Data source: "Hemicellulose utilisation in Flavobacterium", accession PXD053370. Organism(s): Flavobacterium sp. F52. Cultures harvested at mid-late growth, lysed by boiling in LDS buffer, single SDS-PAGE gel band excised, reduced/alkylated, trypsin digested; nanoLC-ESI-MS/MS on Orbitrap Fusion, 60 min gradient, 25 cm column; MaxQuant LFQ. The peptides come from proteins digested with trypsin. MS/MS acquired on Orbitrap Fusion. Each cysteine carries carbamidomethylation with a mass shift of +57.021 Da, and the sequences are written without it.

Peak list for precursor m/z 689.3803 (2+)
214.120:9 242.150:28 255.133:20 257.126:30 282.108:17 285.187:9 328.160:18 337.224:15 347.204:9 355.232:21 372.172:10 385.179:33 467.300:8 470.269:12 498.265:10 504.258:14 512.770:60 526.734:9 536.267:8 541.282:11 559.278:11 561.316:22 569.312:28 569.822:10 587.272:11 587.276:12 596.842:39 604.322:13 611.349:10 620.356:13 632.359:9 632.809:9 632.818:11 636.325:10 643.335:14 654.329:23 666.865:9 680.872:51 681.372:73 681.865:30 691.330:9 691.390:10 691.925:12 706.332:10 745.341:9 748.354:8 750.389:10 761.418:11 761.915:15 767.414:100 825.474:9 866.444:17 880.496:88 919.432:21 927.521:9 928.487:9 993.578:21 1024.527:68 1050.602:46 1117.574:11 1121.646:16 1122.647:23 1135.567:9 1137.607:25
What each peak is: {"int(AAA)": 214.120, "b3": 257.126, "b4": 328.160, "b5": 385.179, "a6": 470.269, "b6": 498.265, "y11 2+": 596.842, "b7": 611.349, "y12 2+": 632.359, "y5-H2O": 636.325, "y5": 654.329, "prec-NH3 2+": 680.872, "prec-NH3 2+ isotope": 681.372, "y6-NH3": 750.389, "y6": 767.414, "y7": 880.496, "y8": 993.578, "y9": 1050.602, "y10": 1121.646, "y10 isotope": 1122.647}
Candidates, best first:
  NAAAGIIINDLHR - very strong
Formula: C59H100N20O18
Monoisotopic mass: 1376.7524 Da
Mass error: -4.6 ppm
Intensity explained: 48%
Cleavages seen: 8 of 12
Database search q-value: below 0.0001
Neutral mass: 1376.746 Da
Order taken from the database: N9-R13
Likely co-fragmented peptide: QILPGSYSITATK, 2+, precursor 689.88. Ions: b2 242.150, b3 355.232, y6 620.356, y10 1024.527, y11 1137.607